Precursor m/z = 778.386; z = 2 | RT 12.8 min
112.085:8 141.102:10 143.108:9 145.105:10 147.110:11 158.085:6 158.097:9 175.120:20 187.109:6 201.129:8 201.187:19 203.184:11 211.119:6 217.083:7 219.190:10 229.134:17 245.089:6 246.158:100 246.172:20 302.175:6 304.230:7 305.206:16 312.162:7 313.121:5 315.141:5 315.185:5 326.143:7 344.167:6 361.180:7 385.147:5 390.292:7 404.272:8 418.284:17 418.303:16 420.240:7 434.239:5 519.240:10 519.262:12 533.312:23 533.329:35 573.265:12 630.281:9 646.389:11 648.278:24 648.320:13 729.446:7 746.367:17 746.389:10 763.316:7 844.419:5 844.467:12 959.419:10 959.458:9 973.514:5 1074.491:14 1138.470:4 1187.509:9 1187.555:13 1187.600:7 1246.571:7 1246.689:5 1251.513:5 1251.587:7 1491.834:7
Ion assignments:
175.120  y(1)
229.134  y(2)-NH3
246.158  y(2)
361.180  y(3)
418.303  b(1)
519.262  y(5)
533.329  b(2)
630.281  y(6)-H2O
729.446  b(4)-CH4SO
746.389  parent-CH4SO(2+)
763.316  y(7)
1138.470  y(10)
Rank 1: (+304.21)-LDLM(+15.99)DEGTDAR
Certainty: almost certain, 99%
Mods: an iTRAQ 8-plex tag on the N-terminus and oxidation on M4
Theoretical neutral mass: 1554.7502 Da

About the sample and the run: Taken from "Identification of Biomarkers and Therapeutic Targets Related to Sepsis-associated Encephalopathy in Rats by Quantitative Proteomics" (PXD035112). Origin (species): Rattus norvegicus. Conditions of this sample: strain: Sprague-Dawley; material: whole brain tissue; time: 24 h after surgery; mixed groups: cecal ligation and puncture sepsis and sham surgery. Proteolytic enzyme: trypsin. Spectra from TripleTOF 5600.